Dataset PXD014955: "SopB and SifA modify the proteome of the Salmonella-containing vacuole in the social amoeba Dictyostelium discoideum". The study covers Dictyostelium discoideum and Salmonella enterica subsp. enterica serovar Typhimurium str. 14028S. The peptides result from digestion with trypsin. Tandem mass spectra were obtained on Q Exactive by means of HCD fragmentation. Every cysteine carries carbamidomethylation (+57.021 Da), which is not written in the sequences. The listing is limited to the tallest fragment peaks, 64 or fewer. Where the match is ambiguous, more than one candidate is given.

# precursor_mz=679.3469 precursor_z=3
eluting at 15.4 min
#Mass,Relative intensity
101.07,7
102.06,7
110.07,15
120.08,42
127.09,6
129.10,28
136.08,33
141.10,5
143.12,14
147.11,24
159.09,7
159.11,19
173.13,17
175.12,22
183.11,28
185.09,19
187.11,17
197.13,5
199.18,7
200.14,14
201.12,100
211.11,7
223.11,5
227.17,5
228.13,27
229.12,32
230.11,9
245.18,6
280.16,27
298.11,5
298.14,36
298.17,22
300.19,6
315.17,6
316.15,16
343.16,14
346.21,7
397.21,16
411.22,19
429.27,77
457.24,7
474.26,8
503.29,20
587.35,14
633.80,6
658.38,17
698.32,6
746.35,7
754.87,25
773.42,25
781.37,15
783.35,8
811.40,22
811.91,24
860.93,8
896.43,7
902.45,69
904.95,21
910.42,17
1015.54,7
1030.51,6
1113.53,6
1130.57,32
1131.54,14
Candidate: DLSVIIENNKEYDSIQR
Estimated probability: 0.99
Molecular formula: C87H142N24O32 | Explained intensity: 37% | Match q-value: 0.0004 | Protein's organism: Dictyostelium discoideum | Stretches of unproven order: D1-L2, N8-K10, Y12-D13, S14-Q16
Ions assigned: 175.12 is y1; 503.29 is y4; 781.37 is y6; 910.42 is y7; 633.80 is y10^2+; 698.32 is y11^2+; 754.87 is y12^2+; 811.40 is y13^2+; 860.93 is y14^2+; 229.12 is b2; 316.15 is b3; 746.35 is y12-NH3^2+; 211.11 is b2-H2O; 298.14 is b3-H2O; 397.21 is b4-H2O; 201.12 is a2; 300.19 is internal LSV; 101.07 is imm. Q; 102.06 is imm. E; 136.08 is imm. Y; 811.91 is y13^2+ M+1